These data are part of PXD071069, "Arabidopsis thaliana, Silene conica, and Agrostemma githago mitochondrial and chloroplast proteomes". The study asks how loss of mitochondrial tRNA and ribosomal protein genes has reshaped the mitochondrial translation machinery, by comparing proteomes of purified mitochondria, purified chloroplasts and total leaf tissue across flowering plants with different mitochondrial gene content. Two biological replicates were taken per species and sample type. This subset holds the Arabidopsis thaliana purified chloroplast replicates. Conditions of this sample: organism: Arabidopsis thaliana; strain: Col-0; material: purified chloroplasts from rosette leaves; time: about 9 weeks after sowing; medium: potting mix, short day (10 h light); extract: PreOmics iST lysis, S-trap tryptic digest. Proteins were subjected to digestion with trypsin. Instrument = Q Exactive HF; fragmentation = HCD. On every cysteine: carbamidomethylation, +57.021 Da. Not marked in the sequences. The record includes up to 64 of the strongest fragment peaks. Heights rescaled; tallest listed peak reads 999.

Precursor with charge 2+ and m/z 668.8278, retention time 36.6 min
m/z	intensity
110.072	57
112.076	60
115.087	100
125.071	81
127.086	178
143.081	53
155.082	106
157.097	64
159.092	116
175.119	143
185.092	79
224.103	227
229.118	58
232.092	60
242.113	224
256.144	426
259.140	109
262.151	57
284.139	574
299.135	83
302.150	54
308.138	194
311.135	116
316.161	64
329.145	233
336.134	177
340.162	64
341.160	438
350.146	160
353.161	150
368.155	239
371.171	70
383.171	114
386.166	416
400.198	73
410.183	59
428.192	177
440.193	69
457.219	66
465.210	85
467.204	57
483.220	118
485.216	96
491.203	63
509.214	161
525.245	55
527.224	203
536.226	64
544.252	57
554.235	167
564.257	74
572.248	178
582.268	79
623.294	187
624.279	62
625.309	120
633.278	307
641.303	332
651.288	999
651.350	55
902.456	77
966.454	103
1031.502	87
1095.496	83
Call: AAVESEM(+15.99)EVLSR
Conf.: 0.90
Formula: C54H93N15O22S
Calculated monoisotopic mass: 1335.6340 Da
Bond coverage: 5 of 11
Precursor neutral mass: 1335.641 Da
Fragment ions: {"a2": 115.087, "b2-18": 125.071, "b2": 143.081, "y1": 175.119, "y2": 262.151, "y8-64": 902.456, "y8": 966.454, "y9-64": 1031.502, "y9": 1095.496}